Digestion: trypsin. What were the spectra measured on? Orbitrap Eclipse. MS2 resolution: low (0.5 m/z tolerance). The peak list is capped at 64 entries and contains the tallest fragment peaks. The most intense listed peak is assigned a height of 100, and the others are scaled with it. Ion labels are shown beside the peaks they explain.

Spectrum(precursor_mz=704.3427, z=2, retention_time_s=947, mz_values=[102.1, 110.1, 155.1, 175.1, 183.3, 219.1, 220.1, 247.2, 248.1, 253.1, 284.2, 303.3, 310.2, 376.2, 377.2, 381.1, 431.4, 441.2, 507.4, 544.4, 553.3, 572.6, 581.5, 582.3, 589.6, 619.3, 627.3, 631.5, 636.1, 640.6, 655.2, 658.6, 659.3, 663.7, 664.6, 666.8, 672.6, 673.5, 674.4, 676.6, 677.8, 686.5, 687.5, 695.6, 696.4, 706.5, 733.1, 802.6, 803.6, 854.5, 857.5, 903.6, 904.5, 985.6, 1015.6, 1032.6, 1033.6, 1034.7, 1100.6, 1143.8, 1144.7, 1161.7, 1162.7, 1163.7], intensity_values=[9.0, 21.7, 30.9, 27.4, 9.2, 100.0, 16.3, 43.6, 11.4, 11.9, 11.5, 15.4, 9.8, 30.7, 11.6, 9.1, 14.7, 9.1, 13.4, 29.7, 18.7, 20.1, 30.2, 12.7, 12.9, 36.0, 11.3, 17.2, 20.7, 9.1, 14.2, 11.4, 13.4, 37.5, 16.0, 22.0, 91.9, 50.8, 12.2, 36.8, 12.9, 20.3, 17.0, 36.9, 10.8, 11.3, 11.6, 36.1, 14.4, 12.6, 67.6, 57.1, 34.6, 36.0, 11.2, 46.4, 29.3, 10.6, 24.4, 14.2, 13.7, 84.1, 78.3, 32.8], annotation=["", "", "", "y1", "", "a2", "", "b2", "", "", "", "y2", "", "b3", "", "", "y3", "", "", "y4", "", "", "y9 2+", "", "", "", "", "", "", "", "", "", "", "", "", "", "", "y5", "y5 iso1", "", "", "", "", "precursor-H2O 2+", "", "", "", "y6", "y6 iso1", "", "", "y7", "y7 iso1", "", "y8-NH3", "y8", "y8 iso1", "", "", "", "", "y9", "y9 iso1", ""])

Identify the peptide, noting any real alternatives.
M[+15.9949]VEETEELQKR
Probability: 0.99

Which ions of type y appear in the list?
y1, y2, y3, y4, y5, y6, y7, y8 and y9.

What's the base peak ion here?
That peak, m/z 219.1, is a2: the first 2 residues (MV), charge 1+, minus CO.